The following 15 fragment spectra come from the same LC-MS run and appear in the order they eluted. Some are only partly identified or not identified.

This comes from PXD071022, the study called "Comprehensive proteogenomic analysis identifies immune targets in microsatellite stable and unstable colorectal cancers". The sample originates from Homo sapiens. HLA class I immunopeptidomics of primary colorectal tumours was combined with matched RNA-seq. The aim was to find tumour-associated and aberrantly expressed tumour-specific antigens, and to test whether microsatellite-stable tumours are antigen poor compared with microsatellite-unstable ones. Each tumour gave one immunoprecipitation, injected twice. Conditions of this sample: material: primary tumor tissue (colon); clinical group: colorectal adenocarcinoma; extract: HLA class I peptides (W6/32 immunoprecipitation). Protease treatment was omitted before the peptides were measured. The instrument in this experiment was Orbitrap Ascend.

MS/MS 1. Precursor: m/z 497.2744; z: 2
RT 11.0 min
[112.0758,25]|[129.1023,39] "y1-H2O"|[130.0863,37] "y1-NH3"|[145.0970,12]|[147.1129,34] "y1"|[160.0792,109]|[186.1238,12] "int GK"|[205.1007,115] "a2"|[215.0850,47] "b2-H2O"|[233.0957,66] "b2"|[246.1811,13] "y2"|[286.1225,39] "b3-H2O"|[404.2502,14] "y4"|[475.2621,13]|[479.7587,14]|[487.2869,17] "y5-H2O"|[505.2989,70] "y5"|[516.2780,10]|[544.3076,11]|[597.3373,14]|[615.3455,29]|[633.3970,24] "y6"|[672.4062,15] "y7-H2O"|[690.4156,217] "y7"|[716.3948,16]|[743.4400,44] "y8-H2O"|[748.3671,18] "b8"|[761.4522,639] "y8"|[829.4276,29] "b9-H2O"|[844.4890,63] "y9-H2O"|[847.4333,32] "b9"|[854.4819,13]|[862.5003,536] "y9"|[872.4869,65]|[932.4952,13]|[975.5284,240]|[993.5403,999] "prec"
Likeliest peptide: MTAGKTGTVK, 99%
Mass error: +1.8 ppm; Share of listed intensity explained: 84%

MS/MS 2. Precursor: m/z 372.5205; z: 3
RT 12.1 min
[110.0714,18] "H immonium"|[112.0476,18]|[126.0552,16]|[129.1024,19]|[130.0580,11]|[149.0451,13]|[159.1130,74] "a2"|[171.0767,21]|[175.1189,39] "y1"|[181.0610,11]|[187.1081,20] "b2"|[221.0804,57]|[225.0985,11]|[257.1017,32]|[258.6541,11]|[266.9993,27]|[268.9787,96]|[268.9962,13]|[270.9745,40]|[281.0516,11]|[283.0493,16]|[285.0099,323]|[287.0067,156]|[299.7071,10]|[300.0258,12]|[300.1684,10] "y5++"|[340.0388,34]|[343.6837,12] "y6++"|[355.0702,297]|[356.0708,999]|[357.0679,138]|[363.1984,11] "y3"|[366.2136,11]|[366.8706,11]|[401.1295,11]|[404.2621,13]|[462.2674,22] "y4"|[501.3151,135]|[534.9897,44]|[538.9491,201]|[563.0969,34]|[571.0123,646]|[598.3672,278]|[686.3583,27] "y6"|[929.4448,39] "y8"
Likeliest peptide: SVNESHVTSR, 90%
Mass error: +2.7 ppm; Share of listed intensity explained: 7%

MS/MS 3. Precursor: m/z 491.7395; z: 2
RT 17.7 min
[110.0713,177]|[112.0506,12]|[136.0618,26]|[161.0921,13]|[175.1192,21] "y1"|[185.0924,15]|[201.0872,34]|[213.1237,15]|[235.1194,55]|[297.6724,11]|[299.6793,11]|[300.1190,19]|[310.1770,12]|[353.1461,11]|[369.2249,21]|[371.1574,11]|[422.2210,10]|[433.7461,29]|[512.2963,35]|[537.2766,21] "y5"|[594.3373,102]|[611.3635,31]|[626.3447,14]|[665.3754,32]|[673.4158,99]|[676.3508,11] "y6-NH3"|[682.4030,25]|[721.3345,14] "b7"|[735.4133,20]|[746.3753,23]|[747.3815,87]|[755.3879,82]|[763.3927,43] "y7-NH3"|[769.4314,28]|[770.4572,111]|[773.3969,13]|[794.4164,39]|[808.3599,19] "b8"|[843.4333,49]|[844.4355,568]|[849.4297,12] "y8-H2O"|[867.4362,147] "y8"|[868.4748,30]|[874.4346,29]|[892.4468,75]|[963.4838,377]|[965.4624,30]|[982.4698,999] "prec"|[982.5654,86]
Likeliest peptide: DSSRGAFSR, 90%
Mass error: +1.7 ppm; Share of listed intensity explained: 34%
Likely co-fragmented peptide: DPSAVHTVR [z=2] - b3 300.1190, b4 371.1574, y4 512.2963, y5 611.3635, y6 682.4030, y7 769.4314

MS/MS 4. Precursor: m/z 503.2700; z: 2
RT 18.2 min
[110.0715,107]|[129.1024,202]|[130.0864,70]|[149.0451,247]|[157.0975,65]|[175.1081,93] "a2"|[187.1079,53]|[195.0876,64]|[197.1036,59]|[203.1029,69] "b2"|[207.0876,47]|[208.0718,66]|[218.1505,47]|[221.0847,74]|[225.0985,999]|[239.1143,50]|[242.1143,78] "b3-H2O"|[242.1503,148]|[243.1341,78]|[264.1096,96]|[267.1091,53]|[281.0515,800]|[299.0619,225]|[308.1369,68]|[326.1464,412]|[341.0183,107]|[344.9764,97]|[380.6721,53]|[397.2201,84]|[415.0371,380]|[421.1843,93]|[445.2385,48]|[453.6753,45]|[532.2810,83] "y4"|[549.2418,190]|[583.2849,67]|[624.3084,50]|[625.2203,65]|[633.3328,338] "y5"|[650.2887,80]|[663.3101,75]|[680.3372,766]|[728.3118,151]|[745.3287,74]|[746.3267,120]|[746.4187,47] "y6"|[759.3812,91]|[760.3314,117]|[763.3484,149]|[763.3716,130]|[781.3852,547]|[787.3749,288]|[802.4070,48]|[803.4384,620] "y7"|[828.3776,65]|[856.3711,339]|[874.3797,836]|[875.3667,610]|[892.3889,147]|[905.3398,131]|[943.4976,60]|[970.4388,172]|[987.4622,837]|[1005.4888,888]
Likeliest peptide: TTGLTTQQR, 90%
Mass error: +0.4 ppm; Share of listed intensity explained: 10%

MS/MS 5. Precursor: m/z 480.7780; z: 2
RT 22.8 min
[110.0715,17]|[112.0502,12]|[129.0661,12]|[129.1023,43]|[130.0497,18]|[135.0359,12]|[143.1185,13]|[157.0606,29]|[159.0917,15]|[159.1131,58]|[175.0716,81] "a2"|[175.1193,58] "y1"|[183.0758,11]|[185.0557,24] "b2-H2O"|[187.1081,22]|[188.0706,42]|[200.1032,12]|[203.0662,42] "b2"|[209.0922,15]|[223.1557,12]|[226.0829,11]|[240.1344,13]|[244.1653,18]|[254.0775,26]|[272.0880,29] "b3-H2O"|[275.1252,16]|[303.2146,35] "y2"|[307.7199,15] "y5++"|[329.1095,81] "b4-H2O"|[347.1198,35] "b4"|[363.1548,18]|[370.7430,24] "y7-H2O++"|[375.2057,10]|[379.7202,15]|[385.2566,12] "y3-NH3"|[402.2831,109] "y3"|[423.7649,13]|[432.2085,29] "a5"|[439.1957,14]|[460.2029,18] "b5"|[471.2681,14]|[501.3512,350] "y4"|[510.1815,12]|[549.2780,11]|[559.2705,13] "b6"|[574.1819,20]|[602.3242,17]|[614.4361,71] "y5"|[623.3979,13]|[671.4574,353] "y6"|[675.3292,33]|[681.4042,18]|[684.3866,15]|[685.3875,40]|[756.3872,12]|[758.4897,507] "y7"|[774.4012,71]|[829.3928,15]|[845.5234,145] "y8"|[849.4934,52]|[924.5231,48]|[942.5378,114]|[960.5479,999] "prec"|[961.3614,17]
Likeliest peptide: DSSGIVVKR, 99%
Mass error: +1.5 ppm; Share of listed intensity explained: 75%

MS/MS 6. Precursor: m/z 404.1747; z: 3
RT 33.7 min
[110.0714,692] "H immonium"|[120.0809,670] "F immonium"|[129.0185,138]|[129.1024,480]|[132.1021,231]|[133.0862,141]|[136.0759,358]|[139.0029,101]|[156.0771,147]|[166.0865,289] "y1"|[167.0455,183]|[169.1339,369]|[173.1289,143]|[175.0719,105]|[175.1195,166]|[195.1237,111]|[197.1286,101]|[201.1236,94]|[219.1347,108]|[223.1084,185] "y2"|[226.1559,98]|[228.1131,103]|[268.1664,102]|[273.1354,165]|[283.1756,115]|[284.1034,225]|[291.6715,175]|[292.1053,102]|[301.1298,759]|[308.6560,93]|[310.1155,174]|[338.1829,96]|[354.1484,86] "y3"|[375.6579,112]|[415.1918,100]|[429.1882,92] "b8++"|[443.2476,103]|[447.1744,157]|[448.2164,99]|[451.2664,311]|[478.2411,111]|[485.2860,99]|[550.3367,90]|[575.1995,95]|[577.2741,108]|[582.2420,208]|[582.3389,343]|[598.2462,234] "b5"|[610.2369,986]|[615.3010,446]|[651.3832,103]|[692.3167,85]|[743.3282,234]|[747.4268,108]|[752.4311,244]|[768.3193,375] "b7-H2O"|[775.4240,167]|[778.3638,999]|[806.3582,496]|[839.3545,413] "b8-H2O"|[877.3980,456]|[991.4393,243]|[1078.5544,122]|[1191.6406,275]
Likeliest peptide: HHADHSTAMGF, 90%
Mass error: +3.1 ppm; Share of listed intensity explained: 20%
Likely co-fragmented peptide: YHGDHPVANSL [z=3] - y1 132.1021, y2 219.1347, b2 301.1298, b5 610.2369, b7 806.3582, b8 877.3980, b9 991.4393

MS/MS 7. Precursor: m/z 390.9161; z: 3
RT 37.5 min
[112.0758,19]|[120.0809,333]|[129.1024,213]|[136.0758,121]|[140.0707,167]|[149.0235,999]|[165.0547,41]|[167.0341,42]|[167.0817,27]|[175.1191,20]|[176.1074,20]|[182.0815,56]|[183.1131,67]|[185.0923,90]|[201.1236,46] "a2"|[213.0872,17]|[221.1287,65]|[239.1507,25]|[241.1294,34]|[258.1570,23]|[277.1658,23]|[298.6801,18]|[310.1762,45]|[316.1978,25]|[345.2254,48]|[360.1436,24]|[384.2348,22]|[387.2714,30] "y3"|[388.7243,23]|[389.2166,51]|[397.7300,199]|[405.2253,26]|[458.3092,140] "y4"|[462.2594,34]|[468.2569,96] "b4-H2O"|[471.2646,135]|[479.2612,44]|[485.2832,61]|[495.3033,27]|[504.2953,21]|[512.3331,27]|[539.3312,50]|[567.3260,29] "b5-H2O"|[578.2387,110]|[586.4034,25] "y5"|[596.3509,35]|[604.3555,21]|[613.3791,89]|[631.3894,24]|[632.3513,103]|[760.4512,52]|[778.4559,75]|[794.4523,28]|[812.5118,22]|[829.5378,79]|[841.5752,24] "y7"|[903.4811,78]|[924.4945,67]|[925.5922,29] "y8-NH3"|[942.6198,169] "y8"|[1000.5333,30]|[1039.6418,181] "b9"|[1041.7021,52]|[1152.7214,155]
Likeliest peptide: EVTRVKAVRI, 99%
Mass error: +1.7 ppm; Share of listed intensity explained: 15%

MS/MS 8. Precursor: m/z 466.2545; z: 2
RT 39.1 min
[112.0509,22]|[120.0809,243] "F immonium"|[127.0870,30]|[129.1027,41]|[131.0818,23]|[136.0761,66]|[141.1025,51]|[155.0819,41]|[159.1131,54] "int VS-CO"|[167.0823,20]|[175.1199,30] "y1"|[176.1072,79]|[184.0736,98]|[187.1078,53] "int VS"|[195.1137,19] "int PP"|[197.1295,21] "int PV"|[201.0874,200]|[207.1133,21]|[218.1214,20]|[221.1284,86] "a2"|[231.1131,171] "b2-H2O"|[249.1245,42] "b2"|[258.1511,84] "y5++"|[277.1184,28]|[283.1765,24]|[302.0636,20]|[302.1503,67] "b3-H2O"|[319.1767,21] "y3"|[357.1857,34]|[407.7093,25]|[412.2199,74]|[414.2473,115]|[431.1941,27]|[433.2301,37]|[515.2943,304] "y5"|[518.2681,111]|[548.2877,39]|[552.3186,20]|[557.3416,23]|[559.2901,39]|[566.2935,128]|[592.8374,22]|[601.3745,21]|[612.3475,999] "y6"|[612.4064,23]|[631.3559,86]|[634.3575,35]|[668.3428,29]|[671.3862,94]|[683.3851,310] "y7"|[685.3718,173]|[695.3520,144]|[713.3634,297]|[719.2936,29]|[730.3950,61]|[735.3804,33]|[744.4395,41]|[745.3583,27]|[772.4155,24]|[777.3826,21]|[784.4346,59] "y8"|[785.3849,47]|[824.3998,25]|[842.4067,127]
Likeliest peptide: FTAPPVSGR, 99%
Mass error: +2.3 ppm; Share of listed intensity explained: 48%

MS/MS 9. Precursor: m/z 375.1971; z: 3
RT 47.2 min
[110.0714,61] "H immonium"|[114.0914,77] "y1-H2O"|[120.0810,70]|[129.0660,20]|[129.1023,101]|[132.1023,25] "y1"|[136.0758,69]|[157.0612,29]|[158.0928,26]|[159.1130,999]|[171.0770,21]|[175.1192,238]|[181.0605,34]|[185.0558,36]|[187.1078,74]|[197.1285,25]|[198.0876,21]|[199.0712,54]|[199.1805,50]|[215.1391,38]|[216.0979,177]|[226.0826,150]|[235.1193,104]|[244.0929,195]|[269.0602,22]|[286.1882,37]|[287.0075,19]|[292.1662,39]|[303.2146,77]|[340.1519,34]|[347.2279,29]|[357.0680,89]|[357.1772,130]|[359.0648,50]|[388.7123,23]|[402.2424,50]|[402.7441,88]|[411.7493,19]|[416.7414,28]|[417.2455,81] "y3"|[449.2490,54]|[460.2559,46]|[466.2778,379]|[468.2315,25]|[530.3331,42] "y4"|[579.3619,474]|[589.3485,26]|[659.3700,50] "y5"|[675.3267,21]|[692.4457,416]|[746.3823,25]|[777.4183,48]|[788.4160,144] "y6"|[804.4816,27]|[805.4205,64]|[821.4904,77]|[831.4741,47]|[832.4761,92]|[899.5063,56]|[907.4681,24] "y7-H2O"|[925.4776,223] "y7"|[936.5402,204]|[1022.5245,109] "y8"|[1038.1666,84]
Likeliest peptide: TPHEELERL, 90%
Mass error: +2.3 ppm; Share of listed intensity explained: 13%
Likely co-fragmented peptide: SVNELIYKR [z=3] - y1 175.1192, b2 187.1078, y2 303.2146, y3 466.2778, y4 579.3619, y5 692.4457, y6 821.4904

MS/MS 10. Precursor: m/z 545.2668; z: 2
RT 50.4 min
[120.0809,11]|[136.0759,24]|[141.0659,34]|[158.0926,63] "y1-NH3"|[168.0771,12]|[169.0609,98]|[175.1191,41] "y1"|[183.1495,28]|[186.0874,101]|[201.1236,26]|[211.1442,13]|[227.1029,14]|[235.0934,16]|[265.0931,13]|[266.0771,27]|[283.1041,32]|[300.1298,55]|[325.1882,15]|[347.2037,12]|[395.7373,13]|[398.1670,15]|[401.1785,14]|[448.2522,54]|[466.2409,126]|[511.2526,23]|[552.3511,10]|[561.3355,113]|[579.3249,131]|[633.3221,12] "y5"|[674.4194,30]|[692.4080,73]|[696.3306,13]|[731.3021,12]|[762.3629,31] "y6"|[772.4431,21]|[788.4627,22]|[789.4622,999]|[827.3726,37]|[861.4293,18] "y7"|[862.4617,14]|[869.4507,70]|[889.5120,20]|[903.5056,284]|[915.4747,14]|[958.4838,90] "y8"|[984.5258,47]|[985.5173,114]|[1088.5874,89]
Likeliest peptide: MPVESELER, 90%
Mass error: +1.7 ppm; Share of listed intensity explained: 8%
Likely co-fragmented peptide: NANPLIYQR [z=2] - b2 186.0874, b3 300.1298, y3 466.2409, y4 579.3249, y5 692.4080, y6 789.4622, y7 903.5056

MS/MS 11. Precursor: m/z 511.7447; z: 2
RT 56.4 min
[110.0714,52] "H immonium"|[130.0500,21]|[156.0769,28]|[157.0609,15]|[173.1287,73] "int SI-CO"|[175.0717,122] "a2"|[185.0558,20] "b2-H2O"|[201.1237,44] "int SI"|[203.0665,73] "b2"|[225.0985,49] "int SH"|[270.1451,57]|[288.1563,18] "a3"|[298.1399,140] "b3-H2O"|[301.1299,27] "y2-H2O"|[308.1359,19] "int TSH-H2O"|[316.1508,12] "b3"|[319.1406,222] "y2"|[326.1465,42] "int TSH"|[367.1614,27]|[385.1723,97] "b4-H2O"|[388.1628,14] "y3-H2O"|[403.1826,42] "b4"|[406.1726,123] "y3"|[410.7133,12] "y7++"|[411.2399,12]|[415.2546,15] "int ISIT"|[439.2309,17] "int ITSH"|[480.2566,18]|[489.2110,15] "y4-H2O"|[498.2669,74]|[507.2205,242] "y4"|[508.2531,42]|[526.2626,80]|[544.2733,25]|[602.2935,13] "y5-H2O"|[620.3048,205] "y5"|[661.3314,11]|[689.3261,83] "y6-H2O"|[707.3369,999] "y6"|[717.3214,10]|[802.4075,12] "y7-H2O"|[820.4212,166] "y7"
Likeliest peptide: DSISITSHY, 99%
Mass error: +3.1 ppm; Share of listed intensity explained: 88%

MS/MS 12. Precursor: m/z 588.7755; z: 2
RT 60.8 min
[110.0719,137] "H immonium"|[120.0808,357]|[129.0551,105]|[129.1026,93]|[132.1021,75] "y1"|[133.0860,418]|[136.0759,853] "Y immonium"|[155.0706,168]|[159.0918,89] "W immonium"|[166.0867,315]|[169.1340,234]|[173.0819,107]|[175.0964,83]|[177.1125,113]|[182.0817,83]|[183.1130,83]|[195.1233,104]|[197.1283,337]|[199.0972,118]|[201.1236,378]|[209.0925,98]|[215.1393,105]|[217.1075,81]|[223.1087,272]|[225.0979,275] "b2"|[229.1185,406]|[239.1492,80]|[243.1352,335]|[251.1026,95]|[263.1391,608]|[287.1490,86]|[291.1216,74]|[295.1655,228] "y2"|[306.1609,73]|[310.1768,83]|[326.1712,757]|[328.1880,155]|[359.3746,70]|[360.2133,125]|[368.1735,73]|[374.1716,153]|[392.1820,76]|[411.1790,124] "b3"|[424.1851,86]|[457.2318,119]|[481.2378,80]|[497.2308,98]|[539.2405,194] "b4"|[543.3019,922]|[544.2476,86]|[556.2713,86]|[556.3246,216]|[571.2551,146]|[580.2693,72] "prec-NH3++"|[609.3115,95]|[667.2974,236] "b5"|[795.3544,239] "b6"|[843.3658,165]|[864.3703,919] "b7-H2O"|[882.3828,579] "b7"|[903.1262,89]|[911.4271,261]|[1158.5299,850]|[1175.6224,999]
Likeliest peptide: SHWQQQSYL, 99%
Mass error: +0.4 ppm; Share of listed intensity explained: 26%

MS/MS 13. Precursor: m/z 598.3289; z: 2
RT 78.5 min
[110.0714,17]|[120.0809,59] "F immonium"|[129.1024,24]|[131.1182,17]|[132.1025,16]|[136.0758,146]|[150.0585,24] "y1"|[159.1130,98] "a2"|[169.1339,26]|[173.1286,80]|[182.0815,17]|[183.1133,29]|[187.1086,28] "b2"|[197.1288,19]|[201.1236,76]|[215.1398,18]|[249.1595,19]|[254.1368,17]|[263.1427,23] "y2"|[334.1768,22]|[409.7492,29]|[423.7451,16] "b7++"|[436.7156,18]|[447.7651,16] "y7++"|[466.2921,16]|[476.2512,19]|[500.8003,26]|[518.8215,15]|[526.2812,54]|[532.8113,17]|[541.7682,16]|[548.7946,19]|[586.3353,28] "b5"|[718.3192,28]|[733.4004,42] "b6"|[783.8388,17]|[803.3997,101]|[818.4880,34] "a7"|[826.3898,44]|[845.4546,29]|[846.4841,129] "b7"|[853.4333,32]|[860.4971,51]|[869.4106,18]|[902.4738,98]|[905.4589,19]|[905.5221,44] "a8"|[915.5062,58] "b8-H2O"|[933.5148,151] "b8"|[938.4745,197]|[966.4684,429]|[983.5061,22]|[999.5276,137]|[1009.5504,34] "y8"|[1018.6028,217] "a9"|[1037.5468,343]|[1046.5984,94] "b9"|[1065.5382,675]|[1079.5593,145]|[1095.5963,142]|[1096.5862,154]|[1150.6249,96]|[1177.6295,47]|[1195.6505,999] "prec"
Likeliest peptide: SVDRKFISLM, 65% / VSDRKFISLM, 20%

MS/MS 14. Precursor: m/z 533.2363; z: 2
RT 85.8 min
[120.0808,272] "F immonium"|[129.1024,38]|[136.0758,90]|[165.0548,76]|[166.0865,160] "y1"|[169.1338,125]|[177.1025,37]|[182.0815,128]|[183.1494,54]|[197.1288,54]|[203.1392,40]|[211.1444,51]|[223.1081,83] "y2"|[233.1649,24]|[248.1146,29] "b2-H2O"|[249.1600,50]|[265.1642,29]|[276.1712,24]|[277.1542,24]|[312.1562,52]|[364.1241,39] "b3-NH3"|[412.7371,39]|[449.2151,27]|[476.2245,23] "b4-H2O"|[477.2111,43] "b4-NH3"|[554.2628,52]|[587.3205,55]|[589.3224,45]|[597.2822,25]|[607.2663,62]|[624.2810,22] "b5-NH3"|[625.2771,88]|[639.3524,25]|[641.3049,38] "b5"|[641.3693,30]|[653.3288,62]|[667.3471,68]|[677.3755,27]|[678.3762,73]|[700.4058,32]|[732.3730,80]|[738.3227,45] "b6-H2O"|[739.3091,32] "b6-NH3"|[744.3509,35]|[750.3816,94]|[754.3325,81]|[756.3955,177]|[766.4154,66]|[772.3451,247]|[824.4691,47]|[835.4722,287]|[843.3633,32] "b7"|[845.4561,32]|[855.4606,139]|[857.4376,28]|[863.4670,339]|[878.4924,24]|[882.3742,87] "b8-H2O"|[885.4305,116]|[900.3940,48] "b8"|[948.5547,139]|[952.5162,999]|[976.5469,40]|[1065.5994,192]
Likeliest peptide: QHDLFDSGF, 90%
Mass error: +1.6 ppm; Share of listed intensity explained: 17%

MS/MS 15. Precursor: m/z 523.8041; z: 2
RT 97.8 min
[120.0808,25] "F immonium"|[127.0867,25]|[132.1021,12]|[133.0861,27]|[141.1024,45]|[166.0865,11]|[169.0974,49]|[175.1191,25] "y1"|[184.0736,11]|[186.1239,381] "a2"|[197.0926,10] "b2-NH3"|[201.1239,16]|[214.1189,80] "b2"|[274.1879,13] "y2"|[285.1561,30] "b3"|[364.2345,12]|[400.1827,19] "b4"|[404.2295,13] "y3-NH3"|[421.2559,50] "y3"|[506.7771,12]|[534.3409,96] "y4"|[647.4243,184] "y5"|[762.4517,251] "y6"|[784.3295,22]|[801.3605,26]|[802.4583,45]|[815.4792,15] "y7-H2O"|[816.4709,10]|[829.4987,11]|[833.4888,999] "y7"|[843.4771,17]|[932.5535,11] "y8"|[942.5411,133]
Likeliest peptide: NVADILFVR, 99%
Mass error: +1.5 ppm; Share of listed intensity explained: 82%